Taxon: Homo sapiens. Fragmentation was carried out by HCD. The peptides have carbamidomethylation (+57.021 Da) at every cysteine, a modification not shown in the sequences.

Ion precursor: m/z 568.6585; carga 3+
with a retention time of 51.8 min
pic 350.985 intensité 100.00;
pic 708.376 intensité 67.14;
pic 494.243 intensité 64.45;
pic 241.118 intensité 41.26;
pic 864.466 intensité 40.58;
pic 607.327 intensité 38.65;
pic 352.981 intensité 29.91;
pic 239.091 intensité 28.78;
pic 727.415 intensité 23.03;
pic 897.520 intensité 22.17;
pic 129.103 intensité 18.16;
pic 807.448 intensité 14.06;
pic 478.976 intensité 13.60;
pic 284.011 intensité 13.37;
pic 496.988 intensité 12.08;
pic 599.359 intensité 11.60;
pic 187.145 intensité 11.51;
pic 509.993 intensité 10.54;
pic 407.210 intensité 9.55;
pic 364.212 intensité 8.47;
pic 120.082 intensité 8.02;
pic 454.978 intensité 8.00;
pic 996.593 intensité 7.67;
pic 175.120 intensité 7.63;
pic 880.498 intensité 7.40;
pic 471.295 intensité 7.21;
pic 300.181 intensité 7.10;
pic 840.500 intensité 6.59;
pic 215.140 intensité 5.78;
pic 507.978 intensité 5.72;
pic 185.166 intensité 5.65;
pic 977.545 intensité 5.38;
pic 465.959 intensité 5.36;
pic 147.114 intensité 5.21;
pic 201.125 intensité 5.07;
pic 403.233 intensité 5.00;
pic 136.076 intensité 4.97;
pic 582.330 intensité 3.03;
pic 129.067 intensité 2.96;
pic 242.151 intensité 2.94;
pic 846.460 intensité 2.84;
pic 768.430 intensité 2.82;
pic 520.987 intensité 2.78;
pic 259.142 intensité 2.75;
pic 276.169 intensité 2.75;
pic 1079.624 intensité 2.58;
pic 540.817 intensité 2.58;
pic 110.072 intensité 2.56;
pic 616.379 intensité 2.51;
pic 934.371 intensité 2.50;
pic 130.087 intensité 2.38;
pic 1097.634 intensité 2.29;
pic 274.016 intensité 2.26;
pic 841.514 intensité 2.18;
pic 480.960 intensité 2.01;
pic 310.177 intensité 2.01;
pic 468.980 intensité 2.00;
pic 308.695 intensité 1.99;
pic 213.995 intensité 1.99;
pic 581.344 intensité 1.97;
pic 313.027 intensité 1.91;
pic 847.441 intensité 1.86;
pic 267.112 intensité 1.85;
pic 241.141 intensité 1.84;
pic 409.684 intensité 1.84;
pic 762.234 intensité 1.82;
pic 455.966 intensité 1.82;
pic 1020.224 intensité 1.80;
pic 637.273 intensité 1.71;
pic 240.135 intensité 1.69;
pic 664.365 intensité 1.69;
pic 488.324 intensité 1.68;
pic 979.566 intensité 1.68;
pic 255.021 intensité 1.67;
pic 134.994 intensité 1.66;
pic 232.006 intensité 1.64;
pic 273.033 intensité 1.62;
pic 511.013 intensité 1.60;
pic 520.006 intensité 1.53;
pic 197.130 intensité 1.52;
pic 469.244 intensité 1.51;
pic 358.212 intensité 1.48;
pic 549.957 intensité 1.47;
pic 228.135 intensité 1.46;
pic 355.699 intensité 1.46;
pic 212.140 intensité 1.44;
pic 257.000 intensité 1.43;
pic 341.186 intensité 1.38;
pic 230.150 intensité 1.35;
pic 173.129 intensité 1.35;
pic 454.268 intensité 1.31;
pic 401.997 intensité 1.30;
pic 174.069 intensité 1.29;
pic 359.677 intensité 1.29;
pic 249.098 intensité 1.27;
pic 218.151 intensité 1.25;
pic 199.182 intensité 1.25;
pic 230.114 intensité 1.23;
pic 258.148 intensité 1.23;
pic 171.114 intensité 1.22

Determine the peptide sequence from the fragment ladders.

Converting the precursor at m/z 568.6585 (3+) to neutral mass gives 1702.954 Da.

y ions read from the C-terminal end; the starting point is water plus a proton (19.018):
y1 175.120: +156.102 = R
y2 276.169: +101.049 = T
y3 407.210: +131.041 = M
y4 494.243: +87.033 = S
y5 607.327: +113.084 = L/I
y6 708.376: +101.049 = T
y7 807.448: +99.072 = V
y8 864.466: +57.018 = G
y9 977.545: +113.079 = L/I
How far from the last y ion to MH+? 726.42 = an open gap

From the N-terminus, the b series, with one proton (1.007) as its origin:
b2 230.150: +229.143 = a mass that would fit K + T
b3 358.212: +128.062 = Q
b4 471.295: +113.083 = L/I
b5 599.359: +128.064 = Q
b6 727.415: +128.056 = Q
b7 840.500: +113.085 = L/I
b8 897.520: +57.020 = G
b9 996.593: +99.073 = V
b10 1097.634: +101.041 = T

The steps fix [229.143]QLQQLGVTLSMTR, where a mass stands for residues that they leave open. Each L may be isoleucine.

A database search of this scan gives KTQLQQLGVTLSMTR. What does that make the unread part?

229.143: KT, 229.143 by calculation
Calculated mass 1702.940 Da; observed 1702.954 Da.

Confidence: 99%
Fragment annotation: {"y6": 708.38, "y4": 494.24, "y8": 864.47, "y5": 607.33, "b6": 727.42, "b8": 897.52, "y7": 807.45, "b5": 599.36, "int(TL-CO)": 187.15, "y3": 407.21, "b6(2+)": 364.21, "b9": 996.59, "y1": 175.12, "b8-NH3": 880.50, "b4": 471.30, "b5(2+)": 300.18, "b7": 840.50, "int(TL)": 215.14, "y9": 977.55, "int(VT)": 201.13, "b5-NH3": 582.33, "int(QL)": 242.15, "y8-H2O": 846.46, "y2-NH3": 259.14, "y2": 276.17, "b10-H2O": 1079.62, "b10": 1097.63, "b5-H2O": 581.34, "y8-NH3": 847.44, "int(GVT-H2O)": 240.14, "b9-NH3": 979.57, "int(TL-H2O)": 197.13, "b3": 358.21, "b6-NH3(2+)": 355.70, "b2-H2O": 212.14, "b3-NH3": 341.19, "b2": 230.15, "int(VT-CO)": 173.13, "b4-NH3": 454.27, "int(TQ)": 230.11, "int(GVT)": 258.15, "int(LG)": 171.11}